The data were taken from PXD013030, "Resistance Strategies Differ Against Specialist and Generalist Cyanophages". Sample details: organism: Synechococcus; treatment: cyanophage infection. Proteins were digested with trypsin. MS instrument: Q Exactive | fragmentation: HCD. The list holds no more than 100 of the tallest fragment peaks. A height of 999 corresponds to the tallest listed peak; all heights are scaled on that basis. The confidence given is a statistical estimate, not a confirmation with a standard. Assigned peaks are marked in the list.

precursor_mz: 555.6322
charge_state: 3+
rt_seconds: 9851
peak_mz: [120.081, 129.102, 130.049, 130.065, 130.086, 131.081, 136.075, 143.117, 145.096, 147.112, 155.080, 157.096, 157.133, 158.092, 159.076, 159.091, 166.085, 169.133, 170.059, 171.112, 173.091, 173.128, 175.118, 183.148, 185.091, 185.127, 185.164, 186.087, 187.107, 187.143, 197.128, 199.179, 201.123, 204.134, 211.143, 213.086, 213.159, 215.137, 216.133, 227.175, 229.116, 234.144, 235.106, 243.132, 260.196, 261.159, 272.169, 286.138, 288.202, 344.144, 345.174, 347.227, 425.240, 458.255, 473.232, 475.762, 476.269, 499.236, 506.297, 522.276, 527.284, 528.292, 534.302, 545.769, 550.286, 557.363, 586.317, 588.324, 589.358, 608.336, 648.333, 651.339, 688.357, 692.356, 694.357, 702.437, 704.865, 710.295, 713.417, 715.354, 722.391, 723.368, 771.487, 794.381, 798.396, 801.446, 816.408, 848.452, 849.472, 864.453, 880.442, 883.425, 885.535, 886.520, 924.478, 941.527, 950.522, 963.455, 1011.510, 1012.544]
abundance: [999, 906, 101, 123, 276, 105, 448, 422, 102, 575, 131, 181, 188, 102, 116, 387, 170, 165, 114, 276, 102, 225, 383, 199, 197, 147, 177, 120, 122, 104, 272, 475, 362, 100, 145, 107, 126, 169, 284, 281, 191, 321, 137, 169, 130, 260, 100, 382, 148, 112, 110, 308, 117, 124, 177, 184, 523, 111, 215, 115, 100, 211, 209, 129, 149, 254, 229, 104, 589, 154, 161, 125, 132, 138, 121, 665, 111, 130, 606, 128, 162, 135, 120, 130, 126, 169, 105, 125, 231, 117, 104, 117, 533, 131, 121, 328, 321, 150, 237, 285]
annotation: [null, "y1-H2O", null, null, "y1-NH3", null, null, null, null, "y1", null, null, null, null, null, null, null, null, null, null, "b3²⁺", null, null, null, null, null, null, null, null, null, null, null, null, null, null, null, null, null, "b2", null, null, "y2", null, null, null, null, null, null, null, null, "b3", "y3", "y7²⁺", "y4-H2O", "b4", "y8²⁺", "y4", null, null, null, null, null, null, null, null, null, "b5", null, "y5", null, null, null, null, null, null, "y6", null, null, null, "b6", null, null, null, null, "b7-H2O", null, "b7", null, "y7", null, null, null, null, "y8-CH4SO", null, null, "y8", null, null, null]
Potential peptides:
* SKEQIETM[Oxidation]LLELSK, very high
Modified residues: oxidation on M8 | Mass error: +2.7 ppm | Matched intensity: 30% | Cleavages seen: 12 of 13